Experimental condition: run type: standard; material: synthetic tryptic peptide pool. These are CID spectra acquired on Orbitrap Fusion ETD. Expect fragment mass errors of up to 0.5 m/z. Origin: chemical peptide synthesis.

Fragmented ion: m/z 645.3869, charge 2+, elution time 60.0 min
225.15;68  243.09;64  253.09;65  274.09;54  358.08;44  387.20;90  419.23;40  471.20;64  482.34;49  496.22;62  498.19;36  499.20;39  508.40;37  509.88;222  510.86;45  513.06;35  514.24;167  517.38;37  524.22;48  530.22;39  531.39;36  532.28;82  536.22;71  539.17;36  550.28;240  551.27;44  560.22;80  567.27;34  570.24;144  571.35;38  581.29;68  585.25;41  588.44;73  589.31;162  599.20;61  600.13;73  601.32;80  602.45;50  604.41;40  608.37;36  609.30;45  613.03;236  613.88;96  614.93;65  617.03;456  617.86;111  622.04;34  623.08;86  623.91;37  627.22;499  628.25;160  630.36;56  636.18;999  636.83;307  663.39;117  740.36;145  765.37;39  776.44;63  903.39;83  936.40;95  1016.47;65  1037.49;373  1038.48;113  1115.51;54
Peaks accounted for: y2 +VR at 274.09, y3 +I at 387.20, y4 +Y at 550.28, y5 +L at 663.39, y6 +L at 776.44, y7 +C[Carbamidomethyl] at 936.40, y8 +T at 1037.49, b2 +[Delta:H(2)C(2)]-LL at 253.09, b4 +TC[Carbamidomethyl] at 514.24, b5 +L at 627.22, b6 +L at 740.36, b7 +Y at 903.39, b8 +I at 1016.47, b9 +V at 1115.51, y4-H2O at 532.28, b4-H2O at 496.22, b5-H2O at 609.30, a2 at 225.15, p-H2O 2+ at 636.18, y4 13C at 551.27, b5 13C at 628.25, y8 13C at 1038.48
Proposed peptides:
  [Delta:H(2)C(2)]-LLTC[Carbamidomethyl]LLYIVR [0.90]
Calculated mass: 1288.7577 Da; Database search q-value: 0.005